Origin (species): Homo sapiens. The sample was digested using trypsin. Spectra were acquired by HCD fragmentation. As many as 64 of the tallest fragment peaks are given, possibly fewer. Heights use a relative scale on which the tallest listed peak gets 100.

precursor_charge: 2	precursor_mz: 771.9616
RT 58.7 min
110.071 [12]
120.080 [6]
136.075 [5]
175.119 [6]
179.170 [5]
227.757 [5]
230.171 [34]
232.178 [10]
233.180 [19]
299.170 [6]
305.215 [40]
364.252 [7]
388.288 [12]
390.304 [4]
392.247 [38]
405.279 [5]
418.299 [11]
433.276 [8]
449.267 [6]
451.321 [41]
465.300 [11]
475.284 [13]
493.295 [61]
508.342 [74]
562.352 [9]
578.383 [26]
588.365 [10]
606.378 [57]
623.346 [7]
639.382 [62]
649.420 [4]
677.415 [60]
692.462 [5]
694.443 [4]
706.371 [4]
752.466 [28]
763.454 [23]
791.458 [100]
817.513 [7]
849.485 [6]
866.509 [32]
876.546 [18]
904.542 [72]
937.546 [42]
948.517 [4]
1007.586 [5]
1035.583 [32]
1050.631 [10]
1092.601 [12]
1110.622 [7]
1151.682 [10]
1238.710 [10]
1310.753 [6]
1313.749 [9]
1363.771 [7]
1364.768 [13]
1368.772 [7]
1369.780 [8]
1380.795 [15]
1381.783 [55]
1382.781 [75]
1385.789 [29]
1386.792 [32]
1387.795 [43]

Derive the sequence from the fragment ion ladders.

For precursor m/z 771.9616 and charge 2+: neutral mass 1541.909 Da.

y ladder, read from the C-terminal end, beginning with water plus a proton (19.018):
y1 451.321: +432.303 = K(+304.21)
y2 508.342: +57.021 = G
y3 639.382: +131.040 = M
y4 752.466: +113.084 = L/I
y5 866.509: +114.043 = N
y6 937.546: +71.037 = A
y7 1050.631: +113.085 = L/I
y8 1151.682: +101.051 = T
Delta (MH+ - last y): 391.23 = S with the terminal +304.21

b series from the N-terminal end, starting value H+ (1.007):
b1 392.247: +391.240 = S with the terminal +304.21
b2 493.295: +101.048 = T
b3 606.378: +113.083 = L/I
b4 677.415: +71.037 = A
b5 791.458: +114.043 = N
b6 904.542: +113.084 = L/I
b7 1035.583: +131.041 = M
b8 1092.601: +57.018 = G
Last b ion to MH+ minus water: 432.30 = K(+304.21)

The peptide matched here is (tmtpro)-STIANLMGK(tmtpro); its mass is calculated as 1541.910 Da. The masses do not tell L from I, so that choice is not read from the ladders.

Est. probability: 0.99
Marked peaks: 299.170 [IAN internal] | 305.215 [intact tag] | 364.252 [a1] | 392.247 [b1] | 451.321 [y1] | 465.300 [a2] | 475.284 [b2-18] | 493.295 [b2] | 508.342 [y2] | 578.383 [a3] | 588.365 [b3-18] | 606.378 [b3] | 639.382 [y3] | 649.420 [a4] | 677.415 [b4] | 752.466 [y4] | 763.454 [parent-17^2+] | 791.458 [b5] | 849.485 [y5-17] | 866.509 [y5] | 876.546 [a6] | 904.542 [b6] | 937.546 [y6] | 1007.586 [a7] | 1035.583 [b7] | 1050.631 [y7] | 1092.601 [b8] | 1151.682 [y8]